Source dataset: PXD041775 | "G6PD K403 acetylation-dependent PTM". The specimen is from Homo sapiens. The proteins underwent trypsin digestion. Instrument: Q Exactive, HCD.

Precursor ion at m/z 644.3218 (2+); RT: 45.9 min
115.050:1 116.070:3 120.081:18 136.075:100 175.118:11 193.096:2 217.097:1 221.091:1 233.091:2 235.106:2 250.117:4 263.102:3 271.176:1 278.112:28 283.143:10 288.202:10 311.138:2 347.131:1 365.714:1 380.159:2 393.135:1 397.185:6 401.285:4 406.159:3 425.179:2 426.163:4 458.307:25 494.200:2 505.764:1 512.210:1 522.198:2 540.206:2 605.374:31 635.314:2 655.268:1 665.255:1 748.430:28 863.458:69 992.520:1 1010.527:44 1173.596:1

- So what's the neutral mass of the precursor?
  The neutral mass is 1286.629 Da, from (m/z − 1.00728) × 2.

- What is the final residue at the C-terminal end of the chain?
  Arginine, written R.

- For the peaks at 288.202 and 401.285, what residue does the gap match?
  gap=113.083; residue=leucine or isoleucine (L/I); residue mass=113.084

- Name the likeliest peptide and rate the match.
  {"GGYFDE[Methyl]FGIIR": "high"}

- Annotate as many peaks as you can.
  m/z 136.075: imm. Y
m/z 863.458: y7
m/z 1010.527: y8
m/z 605.374: y5
m/z 278.112: b3
m/z 748.430: y6
m/z 458.307: y4
m/z 120.081: imm. F
m/z 175.118: y1
m/z 288.202: y2
m/z 283.143: internal YF-CO
m/z 397.185: a4
m/z 250.117: a3
m/z 426.163: internal YFD
m/z 401.285: y3
m/z 263.102: internal FD
m/z 406.159: internal FDE[Methyl]
m/z 522.198: b5-H2O
m/z 311.138: internal YF
m/z 425.179: b4
m/z 635.314: precursor-H2O^2+
m/z 193.096: internal GY-CO
m/z 540.206: b5
m/z 235.106: internal FD-CO
m/z 665.255: b6-H2O
m/z 271.176: y2-NH3
m/z 115.050: b2
m/z 221.091: internal GY
m/z 1173.596: y9
m/z 512.210: a5
m/z 992.520: y8-H2O
m/z 365.714: y6-H2O^2+
m/z 505.764: y8^2+

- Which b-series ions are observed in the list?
  b2, b3, b4 and b5.

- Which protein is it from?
  Glucose-6-phosphate 1-dehydrogenase (G6PD, P11413), residues 247 to 257.

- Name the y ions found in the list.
  y1, y2, y3, y4, y5, y6, y7, y8 and y9.